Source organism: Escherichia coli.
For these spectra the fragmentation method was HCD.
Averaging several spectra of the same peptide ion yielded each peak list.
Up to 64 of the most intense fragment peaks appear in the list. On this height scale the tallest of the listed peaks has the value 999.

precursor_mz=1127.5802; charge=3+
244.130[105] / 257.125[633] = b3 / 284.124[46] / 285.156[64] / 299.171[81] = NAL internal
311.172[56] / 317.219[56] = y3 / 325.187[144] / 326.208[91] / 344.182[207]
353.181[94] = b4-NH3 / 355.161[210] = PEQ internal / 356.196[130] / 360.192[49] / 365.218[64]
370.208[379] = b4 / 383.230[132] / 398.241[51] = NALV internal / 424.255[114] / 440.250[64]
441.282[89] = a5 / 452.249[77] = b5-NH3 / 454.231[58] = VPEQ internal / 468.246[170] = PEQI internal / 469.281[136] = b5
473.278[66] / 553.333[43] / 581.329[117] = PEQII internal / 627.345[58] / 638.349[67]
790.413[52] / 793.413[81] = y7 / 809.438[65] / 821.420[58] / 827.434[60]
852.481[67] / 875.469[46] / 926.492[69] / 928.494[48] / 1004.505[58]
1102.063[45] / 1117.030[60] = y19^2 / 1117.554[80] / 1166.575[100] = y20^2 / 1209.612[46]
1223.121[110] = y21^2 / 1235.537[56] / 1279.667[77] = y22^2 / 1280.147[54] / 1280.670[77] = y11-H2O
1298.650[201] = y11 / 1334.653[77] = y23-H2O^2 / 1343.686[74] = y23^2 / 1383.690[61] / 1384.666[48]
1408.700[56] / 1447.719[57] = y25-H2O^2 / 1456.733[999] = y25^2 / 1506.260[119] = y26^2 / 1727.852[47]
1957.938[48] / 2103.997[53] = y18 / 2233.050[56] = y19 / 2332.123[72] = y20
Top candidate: ANALVPEQIIVEFTESEVISRFDEFAEAVK
Assignment confidence: 90%
Modified residues: none; Intensity explained: 63%